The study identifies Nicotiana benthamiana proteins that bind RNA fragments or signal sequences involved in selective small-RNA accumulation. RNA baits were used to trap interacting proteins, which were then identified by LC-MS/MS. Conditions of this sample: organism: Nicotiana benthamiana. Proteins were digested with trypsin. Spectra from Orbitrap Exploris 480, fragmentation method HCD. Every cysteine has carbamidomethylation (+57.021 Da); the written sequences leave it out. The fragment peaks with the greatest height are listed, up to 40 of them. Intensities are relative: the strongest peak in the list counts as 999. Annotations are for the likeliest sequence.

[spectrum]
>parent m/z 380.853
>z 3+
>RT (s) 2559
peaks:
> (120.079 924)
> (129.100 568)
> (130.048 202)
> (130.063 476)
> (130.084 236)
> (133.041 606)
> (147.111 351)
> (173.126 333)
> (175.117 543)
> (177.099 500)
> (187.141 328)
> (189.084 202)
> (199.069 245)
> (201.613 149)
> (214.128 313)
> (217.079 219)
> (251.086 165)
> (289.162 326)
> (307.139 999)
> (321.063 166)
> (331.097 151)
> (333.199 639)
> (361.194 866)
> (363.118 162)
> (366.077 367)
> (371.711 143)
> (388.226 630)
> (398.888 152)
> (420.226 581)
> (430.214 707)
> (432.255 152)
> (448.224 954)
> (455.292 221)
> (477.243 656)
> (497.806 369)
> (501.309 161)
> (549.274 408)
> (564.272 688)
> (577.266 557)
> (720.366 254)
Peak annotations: 147.11 = y1 +K; 307.14 = y2 +C; 420.23 = y3 +L; 477.24 = y4 +G; 564.27 = y5 +S; 214.13 = b2 +RG; 361.19 = b3 +F; 448.22 = b4 +S; 577.27 = b5 +E; 129.10 = y1-H2O; 130.08 = y1-NH3; 430.21 = b4-H2O; 333.20 = a3; 549.27 = a5; 189.08 = int SE-CO; 199.07 = int SE-H2O; 217.08 = int SE; 120.08 = immonium F; 133.04 = immonium C(cam)
Candidates:
1. RGFSESGLCK (prob. 0.99)
PTMs: only the fixed ones
Formula: C47H77N15O16S
Calculated monoisotopic mass: 1139.5393 Da
Intensity explained: 64%
Residues whose order the peaks leave open: R1-G2